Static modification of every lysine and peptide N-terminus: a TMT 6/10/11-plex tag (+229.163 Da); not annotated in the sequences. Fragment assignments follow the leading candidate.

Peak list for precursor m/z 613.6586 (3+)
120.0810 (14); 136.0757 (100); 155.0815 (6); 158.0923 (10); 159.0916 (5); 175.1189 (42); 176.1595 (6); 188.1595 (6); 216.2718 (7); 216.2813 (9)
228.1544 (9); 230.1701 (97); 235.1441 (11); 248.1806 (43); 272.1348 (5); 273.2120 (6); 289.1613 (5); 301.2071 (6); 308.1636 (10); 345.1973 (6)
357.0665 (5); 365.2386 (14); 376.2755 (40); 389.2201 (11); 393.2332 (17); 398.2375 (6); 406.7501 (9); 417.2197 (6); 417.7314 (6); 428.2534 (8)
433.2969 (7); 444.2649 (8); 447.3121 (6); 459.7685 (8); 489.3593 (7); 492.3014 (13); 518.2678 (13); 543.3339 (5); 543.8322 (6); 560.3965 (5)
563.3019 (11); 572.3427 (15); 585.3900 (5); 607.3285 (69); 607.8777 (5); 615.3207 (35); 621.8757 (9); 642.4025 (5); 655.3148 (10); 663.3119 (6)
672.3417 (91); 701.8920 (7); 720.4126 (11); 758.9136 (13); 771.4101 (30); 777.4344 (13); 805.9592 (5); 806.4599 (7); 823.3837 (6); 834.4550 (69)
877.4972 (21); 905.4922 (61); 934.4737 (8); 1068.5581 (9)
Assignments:
ion	m/z
y1	175.1189
y2	289.1613
y3	417.2197
y4	518.2678
y5	615.3207
y5++	308.1636
y6	672.3417
y7	771.4101
y8	934.4737
b1	393.2332
b2	492.3014
b3	607.3285
b4	720.4126
b5	777.4344
b6	834.4550
b7	905.4922
b8	1068.5581
y1-NH3	158.0923
y2-NH3	272.1348
y6-NH3	655.3148
a1	365.2386
a6	806.4599
a7	877.4972
int. GP	155.0815
Y immonium	136.0757
whole tag	230.1701
Matches:
  YVDLGGAYVGPTQNR, 0.99
Molecular formula: C79[13C]4H128N21[15N]O25
Calculated monoisotopic mass: 1837.9526 Da
Precursor mass error: +0.8 ppm
Intensity explained: 69%
Cleavages seen: 14 of 14
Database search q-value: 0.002
Measured neutral mass: 1837.954 Da

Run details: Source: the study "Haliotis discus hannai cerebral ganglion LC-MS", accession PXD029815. The specimen is from Haliotis discus hannai. The enzyme used for digestion was trypsin. Note that the data were acquired on LTQ FT with HCD fragmentation.